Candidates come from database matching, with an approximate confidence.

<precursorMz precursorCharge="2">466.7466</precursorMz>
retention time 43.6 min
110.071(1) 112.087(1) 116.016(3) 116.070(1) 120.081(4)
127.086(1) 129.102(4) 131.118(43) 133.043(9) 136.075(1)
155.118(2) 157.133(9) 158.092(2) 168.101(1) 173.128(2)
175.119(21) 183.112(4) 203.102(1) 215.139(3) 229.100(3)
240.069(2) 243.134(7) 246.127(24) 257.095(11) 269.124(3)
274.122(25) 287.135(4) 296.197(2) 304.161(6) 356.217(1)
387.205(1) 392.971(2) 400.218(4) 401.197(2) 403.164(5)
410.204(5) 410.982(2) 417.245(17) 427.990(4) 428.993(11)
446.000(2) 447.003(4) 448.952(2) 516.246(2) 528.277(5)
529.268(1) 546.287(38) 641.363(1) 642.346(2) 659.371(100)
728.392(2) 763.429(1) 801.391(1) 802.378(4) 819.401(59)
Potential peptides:
1. LC(+57.02)LELER (50%)
2. LC(+57.02)LEIER (50%)
Leucine and isoleucine cannot be told apart here.
Measured neutral mass: 931.479 Da
Peaks accounted for under the best match: [(659.371, "y5"), (819.401, "y6"), (546.287, "y4"), (274.122, "b2"), (246.127, "a2"), (175.119, "y1"), (417.245, "y3"), (133.043, "imm. C(cam)"), (243.134, "internal LE"), (304.161, "y2"), (528.277, "y4-H2O"), (403.164, "internal C(+57.02)LE"), (410.204, "y6^2"), (400.218, "y3-NH3"), (802.378, "y6-NH3"), (287.135, "y2-NH3"), (215.139, "internal LE-CO"), (158.092, "y1-NH3"), (401.197, "y6-H2O^2"), (642.346, "y5-NH3"), (516.246, "b4"), (387.205, "b3"), (356.217, "internal LEL"), (801.391, "y6-H2O"), (112.087, "imm. R-NH3"), (641.363, "y5-H2O")]

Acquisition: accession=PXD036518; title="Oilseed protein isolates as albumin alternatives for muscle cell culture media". Experimental condition: organism: Brassica napus; material: rapeseed protein isolate; extract: alkaline extraction, acid precipitation, soluble at pH 7.2, ultrafiltration 3 kDa. Proteolysis was carried out with trypsin. Acquisition details: instrument Orbitrap Exploris 480, fragmentation HCD.